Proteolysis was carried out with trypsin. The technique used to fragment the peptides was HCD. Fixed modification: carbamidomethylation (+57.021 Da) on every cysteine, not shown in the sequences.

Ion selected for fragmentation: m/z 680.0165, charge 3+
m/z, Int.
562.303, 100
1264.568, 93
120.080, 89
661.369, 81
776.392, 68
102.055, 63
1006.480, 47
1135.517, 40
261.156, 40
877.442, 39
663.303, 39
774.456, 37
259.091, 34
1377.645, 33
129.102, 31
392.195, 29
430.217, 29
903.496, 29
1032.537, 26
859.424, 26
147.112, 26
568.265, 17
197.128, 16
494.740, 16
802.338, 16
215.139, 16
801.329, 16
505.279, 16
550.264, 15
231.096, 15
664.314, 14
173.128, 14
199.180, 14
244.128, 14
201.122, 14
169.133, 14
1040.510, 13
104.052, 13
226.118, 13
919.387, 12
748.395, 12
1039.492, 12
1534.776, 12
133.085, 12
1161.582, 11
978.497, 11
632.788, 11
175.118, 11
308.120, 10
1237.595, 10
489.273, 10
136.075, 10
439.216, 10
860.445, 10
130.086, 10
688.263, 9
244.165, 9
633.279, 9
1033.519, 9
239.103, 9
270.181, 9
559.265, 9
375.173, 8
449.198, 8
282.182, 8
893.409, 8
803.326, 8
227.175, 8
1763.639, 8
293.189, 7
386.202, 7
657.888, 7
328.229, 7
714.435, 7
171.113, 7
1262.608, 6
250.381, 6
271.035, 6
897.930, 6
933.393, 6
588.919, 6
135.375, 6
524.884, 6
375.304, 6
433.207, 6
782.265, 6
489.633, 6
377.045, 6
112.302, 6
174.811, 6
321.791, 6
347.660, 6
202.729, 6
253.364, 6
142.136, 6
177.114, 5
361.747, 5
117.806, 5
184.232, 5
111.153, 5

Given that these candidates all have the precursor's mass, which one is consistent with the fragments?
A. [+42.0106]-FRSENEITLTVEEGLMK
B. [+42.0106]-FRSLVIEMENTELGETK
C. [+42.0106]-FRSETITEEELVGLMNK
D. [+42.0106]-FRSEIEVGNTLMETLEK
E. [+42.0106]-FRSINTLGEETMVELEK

Answer: C, [+42.0106]-FRSETITEEELVGLMNK.

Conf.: 90%
Peaks accounted for: 102.055 = immonium E; 104.052 = immonium M; 120.080 = immonium F; 129.102 = y1-H2O+; 130.086 = y1-NH3+; 147.112 = y1+; 171.113 = internal GL; 197.128 = internal TI-H2O; 215.139 = internal TI; 231.096 = internal ET; 244.128 = y2-NH3+; 259.091 = internal EE; 261.156 = y2+; 270.181 = internal LVG; 375.173 = y3-NH3+; 392.195 = y3+; 430.217 = b7-H2O++; 494.740 = b8-H2O++; 505.279 = y4+; 559.265 = b9-H2O++; 562.303 = y5+; 568.265 = b9++; 632.788 = b10++; 661.369 = y6+; 663.303 = b5+; 748.395 = a6+; 774.456 = y7+; 776.392 = b6+; 859.424 = b7-H2O+; 877.442 = b7+; 903.496 = y8+; 1006.480 = b8+; 1032.537 = y9+; 1135.517 = b9+; 1161.582 = y10+; 1264.568 = b10+; 1377.645 = b11+